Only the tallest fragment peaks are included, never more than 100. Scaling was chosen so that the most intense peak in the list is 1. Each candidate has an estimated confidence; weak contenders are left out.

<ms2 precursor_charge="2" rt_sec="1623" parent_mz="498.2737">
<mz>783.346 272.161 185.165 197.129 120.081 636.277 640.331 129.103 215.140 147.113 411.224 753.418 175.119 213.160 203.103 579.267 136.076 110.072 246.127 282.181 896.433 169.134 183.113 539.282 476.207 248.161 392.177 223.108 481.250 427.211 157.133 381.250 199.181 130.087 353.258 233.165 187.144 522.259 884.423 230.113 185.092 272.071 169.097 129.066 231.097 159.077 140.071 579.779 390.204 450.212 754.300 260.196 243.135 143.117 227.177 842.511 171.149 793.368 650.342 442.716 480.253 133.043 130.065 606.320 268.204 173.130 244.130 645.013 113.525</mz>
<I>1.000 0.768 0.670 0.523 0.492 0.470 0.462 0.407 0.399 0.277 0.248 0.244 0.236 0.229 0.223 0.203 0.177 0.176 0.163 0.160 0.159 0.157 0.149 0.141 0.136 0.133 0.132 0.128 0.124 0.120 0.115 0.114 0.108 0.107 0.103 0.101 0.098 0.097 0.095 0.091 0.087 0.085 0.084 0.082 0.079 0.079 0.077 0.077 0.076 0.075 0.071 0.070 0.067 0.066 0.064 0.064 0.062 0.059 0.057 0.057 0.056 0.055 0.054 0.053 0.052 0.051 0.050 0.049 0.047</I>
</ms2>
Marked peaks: 147.113: y(1), 248.161: y(2), 411.224: y(3), 539.282: y(4), 640.331: y(5), 753.418: y(6), 243.135: b(2), 129.103: y(1)-H2O, 130.087: y(1)-NH3, 522.259: y(4)-NH3, 215.140: a(2), 136.076: immonium Y
Potential peptides: {"ELLTQYTK": 0.99}
Molecular formula: C45H74N10O15; Monoisotopic mass: 994.5335 Da; Matched intensity: 23%; Bond coverage: 6 of 7; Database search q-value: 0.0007; Observed mass: 994.533 Da; Stretches of unproven order: E1-L2

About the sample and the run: Sample from Danio rerio. The sample: material: gastrointestinal tract. Digested with trypsin. Spectra from Q Exactive HF, fragmentation method HCD.